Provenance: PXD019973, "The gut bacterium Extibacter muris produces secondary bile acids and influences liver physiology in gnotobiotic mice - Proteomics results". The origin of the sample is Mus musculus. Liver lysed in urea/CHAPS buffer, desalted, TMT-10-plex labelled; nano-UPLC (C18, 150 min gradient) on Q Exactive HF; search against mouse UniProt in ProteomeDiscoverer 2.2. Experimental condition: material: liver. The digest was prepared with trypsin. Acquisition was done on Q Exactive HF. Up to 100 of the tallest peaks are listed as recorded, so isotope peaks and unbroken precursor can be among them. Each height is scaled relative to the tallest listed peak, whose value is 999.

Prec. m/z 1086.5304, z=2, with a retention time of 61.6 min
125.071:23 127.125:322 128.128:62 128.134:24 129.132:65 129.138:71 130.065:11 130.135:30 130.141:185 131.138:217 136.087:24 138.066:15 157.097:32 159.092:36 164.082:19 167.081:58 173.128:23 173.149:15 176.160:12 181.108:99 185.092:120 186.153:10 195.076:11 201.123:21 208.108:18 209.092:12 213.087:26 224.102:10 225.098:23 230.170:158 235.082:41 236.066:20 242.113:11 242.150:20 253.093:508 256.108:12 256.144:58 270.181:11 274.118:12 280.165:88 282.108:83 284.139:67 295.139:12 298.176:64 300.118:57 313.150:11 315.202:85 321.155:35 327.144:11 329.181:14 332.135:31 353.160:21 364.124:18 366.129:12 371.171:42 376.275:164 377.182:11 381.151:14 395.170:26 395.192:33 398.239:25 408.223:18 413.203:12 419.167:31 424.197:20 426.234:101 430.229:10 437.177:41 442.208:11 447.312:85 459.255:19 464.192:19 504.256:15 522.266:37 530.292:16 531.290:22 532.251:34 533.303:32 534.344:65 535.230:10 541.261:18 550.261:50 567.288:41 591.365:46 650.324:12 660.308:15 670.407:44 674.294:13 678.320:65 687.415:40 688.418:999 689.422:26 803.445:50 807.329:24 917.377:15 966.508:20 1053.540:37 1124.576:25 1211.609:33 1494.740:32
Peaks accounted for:
- y1+, 376.28
- y2+, 447.31
- y3+, 534.34
- y4+, 591.37
- y5+, 688.42
- y6+, 803.45
- y7+, 966.51
- y8+, 1053.54
- y9+, 1124.58
- y10+, 1211.61
- y12+, 1494.74
- b2+, 253.09
- b4+, 437.18
- b5+, 550.26
- b6+, 678.32
- y5-H2O+, 670.41
- b2-H2O+, 235.08
- b3-H2O+, 332.14
- b4-H2O+, 419.17
- b5-H2O+, 532.25
- b6-H2O+, 660.31
- a2+, 225.10
- a5+, 522.27
- a6+, 650.32
- int. PS-CO, 157.10
- int. PS-H2O, 167.08
- int. SL-CO, 173.13
- int. PS, 185.09
- int. SL, 201.12
- int. DP, 213.09
- int. PGS-H2O, 224.10
- int. PGS, 242.11
- int. LQ, 242.15
- int. WS-H2O, 256.11
- int. PW-CO, 256.14
- int. WS, 274.12
- int. PSL-H2O, 280.17
- int. DPS-H2O, 282.11
- int. PW, 284.14
- int. PSL, 298.18
- int. DPS, 300.12
- int. PGSA, 313.15
- int. SLQ, 329.18
- int. PWS-H2O, 353.16
- int. SYD, 366.13
- int. PWS, 371.17
- int. DPSL, 413.20
- int. PSLQ, 426.23
- int. PWSA, 442.21
- immonium W, 159.09
- tag ion, 230.17
- tag reporter, 127.13
- tag reporter, 128.13
- tag reporter, 128.13
- tag reporter, 129.13
- tag reporter, 129.14
- tag reporter, 130.14
- tag reporter, 130.14
- tag reporter, 131.14
- y5+ isotope, 689.42
Proposed peptides:
* HDPSLQPWSASYDPGSAK[TMT6plex] (very strong)
PTMs: a TMT 6/10/11-plex tag on K18 | Precursor error: -1.1 ppm | Share of listed intensity explained: 84% | Protein's organism: Mus musculus | Order not fixed by the main ion series: H1-D2, P3-S4, P7-W8